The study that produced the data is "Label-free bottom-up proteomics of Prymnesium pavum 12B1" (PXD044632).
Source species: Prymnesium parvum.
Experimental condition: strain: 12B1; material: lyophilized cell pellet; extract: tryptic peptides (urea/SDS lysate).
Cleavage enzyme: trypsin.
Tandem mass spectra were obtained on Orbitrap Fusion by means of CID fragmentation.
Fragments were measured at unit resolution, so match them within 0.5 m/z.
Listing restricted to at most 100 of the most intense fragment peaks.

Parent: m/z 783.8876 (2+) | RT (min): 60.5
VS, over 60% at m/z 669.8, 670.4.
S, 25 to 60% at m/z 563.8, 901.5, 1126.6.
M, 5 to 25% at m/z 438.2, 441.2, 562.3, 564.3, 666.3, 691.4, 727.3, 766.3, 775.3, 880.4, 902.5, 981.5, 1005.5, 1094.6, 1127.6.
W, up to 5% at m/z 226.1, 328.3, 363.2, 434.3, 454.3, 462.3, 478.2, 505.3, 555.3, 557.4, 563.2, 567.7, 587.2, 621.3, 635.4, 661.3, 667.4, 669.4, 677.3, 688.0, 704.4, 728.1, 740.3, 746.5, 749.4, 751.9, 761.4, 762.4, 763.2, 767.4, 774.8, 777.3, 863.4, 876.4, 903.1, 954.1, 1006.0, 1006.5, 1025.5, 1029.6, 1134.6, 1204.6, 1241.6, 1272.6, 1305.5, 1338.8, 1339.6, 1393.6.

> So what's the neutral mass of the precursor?
1565.761 Da [(m/z − 1.00728) × 2].

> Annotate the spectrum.
363.2 y3
434.3 y4
505.3 y5
562.3 y6
691.4 y7
901.5 y9
1029.6 y10
1126.6 y11
563.8 y11 2+
669.8 y13 2+
727.3 y14 2+
441.2 b4
666.3 b6
876.4 b8
1005.5 b9
1204.6 b12
774.8 prec-H2O 2+
563.2 y6 iso1
667.4 b6 iso1
902.5 y9 iso1
1127.6 y11 iso1

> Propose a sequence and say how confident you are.
LDPDPQPLEGAATSR, confident, 99%

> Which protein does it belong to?
Uncharacterized protein (AB1Y20_012707, A0AB34ILC9), residues 337 to 351.

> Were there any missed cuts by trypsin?
Zero.

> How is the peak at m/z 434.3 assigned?
The identity of the m/z 434.3 peak is y4: the last 4 residues (ATSR), charge 1+.

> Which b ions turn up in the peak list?
b4, b6, b8, b9 and b12.